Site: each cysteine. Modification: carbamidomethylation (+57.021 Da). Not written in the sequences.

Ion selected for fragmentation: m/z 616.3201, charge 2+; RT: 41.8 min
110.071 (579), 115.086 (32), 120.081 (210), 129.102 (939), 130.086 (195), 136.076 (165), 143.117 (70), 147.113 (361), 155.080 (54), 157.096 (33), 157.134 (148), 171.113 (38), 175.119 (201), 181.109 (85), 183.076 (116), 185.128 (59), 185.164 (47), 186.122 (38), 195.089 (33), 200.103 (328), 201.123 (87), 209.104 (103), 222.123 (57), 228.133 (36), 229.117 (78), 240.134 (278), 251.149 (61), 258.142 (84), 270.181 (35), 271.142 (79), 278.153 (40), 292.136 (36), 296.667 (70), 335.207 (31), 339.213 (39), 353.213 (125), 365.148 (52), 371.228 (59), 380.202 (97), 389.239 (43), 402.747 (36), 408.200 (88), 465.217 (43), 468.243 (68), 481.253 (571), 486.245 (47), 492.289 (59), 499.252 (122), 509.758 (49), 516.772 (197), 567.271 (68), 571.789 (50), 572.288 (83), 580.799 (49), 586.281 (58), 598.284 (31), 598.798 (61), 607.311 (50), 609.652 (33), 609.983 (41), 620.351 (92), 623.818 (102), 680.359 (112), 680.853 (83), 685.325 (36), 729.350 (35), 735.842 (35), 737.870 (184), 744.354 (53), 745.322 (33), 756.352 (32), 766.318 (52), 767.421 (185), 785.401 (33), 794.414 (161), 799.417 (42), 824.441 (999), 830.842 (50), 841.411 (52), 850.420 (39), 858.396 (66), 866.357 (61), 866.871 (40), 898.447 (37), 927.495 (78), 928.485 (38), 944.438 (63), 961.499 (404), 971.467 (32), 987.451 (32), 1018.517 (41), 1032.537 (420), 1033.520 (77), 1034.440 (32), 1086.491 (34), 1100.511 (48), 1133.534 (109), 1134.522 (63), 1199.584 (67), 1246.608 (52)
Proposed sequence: AQAHGFQGFLR (confident, 99%)
Elemental formula: C56H82N18O14
Calculated mass: 1230.6258 Da
Precursor mass error: -0.1 ppm
Intensity explained: 46%
Cleavages seen: 9 of 10
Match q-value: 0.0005
Neutral mass: 1230.626 Da
Peptide ends: one end was not made by the enzyme
Residues whose order the peaks leave open: G8-F9
Ions assigned: 175.12 (y1 +R); 492.29 (y4 +GFL); 620.35 (y5 +Q); 767.42 (y6 +F); 824.44 (y7 +G); 961.50 (y8 +H); 481.25 (y8²⁺); 1032.54 (y9 +A); 516.77 (y9²⁺); 580.80 (y10²⁺ +Q); 200.10 (b2 +AQ); 271.14 (b3 +A); 408.20 (b4 +H); 465.22 (b5 +G); 944.44 (b9); 572.29 (y10-NH3²⁺); 183.08 (b2-NH3); 380.20 (a4); 607.31 (p-H2O²⁺); 181.11 (int. AH-CO); 195.09 (int. HG); 209.10 (int. AH); 110.07 (imm(H)); 120.08 (imm(F))

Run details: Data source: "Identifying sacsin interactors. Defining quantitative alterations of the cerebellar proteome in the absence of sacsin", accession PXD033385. Species in the dataset: Homo sapiens and Mus musculus. Sample conditions: strain: C57BL/6; material: cerebellum; genotype: Sacs knockout; extract: whole tissue lysate (8 M urea); method: Orbitrap Exploris 480. The protein sample was treated with trypsin for digestion. The fragmentation method was HCD.